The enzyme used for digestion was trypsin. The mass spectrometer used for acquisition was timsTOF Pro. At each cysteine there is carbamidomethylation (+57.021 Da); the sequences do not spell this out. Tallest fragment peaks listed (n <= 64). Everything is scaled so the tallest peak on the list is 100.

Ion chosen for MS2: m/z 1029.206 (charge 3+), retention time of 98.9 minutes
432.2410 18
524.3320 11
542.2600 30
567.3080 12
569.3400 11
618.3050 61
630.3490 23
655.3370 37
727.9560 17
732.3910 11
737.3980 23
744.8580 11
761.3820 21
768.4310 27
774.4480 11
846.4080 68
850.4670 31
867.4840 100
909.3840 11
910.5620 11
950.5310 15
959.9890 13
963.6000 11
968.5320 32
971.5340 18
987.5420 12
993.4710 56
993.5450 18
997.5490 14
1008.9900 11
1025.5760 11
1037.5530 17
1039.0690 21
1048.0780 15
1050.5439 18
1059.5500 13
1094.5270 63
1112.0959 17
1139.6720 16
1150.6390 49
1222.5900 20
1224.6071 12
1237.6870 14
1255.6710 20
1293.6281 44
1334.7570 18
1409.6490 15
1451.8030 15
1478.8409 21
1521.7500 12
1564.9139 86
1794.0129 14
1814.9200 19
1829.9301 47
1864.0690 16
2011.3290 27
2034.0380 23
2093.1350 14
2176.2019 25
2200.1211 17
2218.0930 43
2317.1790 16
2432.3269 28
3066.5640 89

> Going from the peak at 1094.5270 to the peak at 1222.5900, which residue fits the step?
Between the peaks lies a gap of 128.0630, matching glutamine (Q), for which the residue mass is 128.0586.

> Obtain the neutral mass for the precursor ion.
A neutral mass of 3084.596 Da follows from (m/z − 1.00728) × 3.

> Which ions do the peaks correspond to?
y4 432.2410 | y6 618.3050 | y8 846.4080 | y9 993.4710 | y10 1094.5270 | y11 1222.5900 | y12 1293.6281 | y14 1521.7500 | y14²⁺ 761.3820 | y20²⁺ 1059.5500 | b5 542.2600 | b6 655.3370 | b7 768.4310 | b8 867.4840 | b9 968.5320 | b12 1255.6710 | b14 1451.8030 | b15 1564.9139 | b18 1864.0690 | b20 2093.1350 | y20-H2O²⁺ 1050.5439 | b8-NH3 850.4670 | b9-H2O 950.5310 | b10-H2O 1037.5530 | b11-H2O 1150.6390 | b12-H2O 1237.6870 | b13-H2O 1334.7570

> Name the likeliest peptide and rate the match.
LANDQLLVTSLSPVIIDAQTFDLGEGVEK
P(correct): 0.99

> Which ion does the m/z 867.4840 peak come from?
m/z 867.4840, ion b8, the first 8 residues (LANDQLLV), charge 1+.

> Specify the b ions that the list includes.
b5, b6, b7, b8, b9, b12, b14, b15, b18 and b20.